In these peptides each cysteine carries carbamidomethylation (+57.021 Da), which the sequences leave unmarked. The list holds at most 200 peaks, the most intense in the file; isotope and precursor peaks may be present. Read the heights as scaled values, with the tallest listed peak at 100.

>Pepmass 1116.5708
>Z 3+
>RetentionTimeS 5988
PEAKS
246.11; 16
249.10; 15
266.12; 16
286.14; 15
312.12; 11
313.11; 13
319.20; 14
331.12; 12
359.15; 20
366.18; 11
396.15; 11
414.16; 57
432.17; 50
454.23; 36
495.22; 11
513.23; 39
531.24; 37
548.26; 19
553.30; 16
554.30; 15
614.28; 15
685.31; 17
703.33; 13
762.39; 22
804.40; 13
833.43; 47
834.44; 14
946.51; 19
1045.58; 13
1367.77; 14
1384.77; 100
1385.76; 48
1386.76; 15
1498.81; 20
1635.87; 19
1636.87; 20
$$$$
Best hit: TGSGEVTAADISAPAGVEVHNPELVIATLNDTAK - 0.90
Modifications: none; Monoisotopic mass: 3346.6892 Da; Precursor error: +0.4 ppm; Explained intensity: 83%; Bond coverage: 13 of 33; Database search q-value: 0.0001; Source protein: DNA-directed RNA polymerase subunit alpha (rpoA, A0A2T7WS21); Residues: 100-133; Neutral mass: 3346.691 Da; Order not shown by the fragments: T1-S3, G4-E5, T7-A8, A9-V19, P22-L24, T28-L29, N30-D31, T32-K34
Interpreted peaks:
1384.77,y13
414.16,b5-H2O
432.17,b5
833.43,y8
513.23,b6-H2O
531.24,b6
454.23,internal NPEL
762.39,y7
359.15,internal TAAD
1636.87,y15 isotope
1498.81,y14
548.26,y5
946.51,y9
1635.87,y15
685.31,b8-H2O
246.11,b3
553.30,internal PAGVEV
266.12,y5-NH3^2
286.14,internal GEV
614.28,b7-H2O
1367.77,y13-NH3
834.44,y8 isotope
319.20,y3
313.11,internal NDT-H2O
703.33,b8
1045.58,y10
331.12,internal NDT
366.18,internal EVH

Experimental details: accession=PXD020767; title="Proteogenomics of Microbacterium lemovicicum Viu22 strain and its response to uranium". The sample analysed here came from Microbacterium sp. LEw-1055. Conditions of this sample: strain: Viu22. The proteins had been digested by trypsin. Analysis was carried out on Q Exactive HF.